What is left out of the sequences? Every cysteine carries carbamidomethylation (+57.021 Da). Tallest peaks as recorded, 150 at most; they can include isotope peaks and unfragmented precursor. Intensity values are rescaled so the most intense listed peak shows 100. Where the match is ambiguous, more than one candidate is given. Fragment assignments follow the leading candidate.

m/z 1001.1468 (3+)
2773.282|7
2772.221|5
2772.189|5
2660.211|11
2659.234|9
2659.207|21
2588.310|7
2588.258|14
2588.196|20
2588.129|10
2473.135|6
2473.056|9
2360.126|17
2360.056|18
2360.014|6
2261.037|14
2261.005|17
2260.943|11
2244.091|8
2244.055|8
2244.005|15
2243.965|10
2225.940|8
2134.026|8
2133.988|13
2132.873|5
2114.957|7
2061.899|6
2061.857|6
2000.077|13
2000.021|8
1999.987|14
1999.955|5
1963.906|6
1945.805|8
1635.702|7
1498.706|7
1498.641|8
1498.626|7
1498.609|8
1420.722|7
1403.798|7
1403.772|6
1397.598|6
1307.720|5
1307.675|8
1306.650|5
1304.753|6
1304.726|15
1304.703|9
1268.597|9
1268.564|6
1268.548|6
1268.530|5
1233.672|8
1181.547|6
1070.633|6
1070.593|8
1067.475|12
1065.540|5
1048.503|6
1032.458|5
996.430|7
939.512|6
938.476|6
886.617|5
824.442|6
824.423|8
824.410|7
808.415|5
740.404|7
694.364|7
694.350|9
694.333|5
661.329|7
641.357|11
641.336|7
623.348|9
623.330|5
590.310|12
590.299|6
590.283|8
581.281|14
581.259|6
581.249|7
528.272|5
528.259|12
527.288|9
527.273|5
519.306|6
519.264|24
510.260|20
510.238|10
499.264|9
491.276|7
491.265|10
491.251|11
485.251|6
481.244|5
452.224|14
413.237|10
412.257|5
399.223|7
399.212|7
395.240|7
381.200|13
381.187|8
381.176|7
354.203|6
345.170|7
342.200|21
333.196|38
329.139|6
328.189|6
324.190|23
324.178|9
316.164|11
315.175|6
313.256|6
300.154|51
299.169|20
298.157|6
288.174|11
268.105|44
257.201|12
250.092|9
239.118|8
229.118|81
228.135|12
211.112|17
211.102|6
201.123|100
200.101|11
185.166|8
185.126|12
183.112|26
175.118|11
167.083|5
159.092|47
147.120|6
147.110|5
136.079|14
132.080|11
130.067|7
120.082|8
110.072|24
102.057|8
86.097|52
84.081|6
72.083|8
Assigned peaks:
72.083,imm. V
84.081,imm. K-NH3
86.097,imm. L/I
110.072,imm. H
147.110,y1
159.092,imm. W
201.123,a2
229.118,b2
299.169,int VQA
300.154,int LAD
316.164,y2-NH3
324.190,b3-H2O
333.196,y2
342.200,b3
399.223,int VLAD
413.237,b4
510.260,b5-H2O
519.264,y3
528.259,b5
590.310,y4
623.348,b6-H2O
641.357,b6
661.329,y5
740.404,b7
824.410,y6
939.512,b9
1067.475,y19^2
1268.564,y11
1397.598,y12
1498.641,y13
1635.702,y14
1945.805,y17-H2O
2133.988,y19
2244.005,y20-H2O
2773.282,y25
Peptide candidates: {"EVLADLVQAVQAEHTEGNTGDYAAWWK": 0.90}
PTMs: none | Monoisotopic mass: 3000.4254 Da | Mass error: -2.3 ppm | Intensity explained: 41% | Cleavages seen: 18 of 26 | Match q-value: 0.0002 | Protein match: Acetolactate synthase (SGL43_00234, A0ABM9GPF2) | Precursor neutral mass: 3000.419 Da | Order not fixed by the main ion series: E1-V2, V10-E13, G17-D21

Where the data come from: This sample is of Streptomyces globisporus origin. Streptomyces isolates from the rhizosphere of wild medicinal plants are screened for novel bioactive compounds, with shotgun proteomics used to support discovery and characterization. Isolates were grown in ISP-4 broth for three days and their intracellular proteins were profiled. Mycelium sonicated in ammonium bicarbonate, TCA/acetone precipitation, DTT reduction, iodoacetamide alkylation, trypsin/LysC digestion; microflow C18 LC (90 min gradient) on a TripleTOF 5600, positive ESI, data-dependent acquisition. Sample details: material: mycelium; setting: rhizosphere isolate of wild medicinal plants; medium: ISP-4 broth; time: 3 days growth; extract: intracellular proteins, tryptic digest. Proteins were proteolysed with trypsin. MS used: TripleTOF 5600.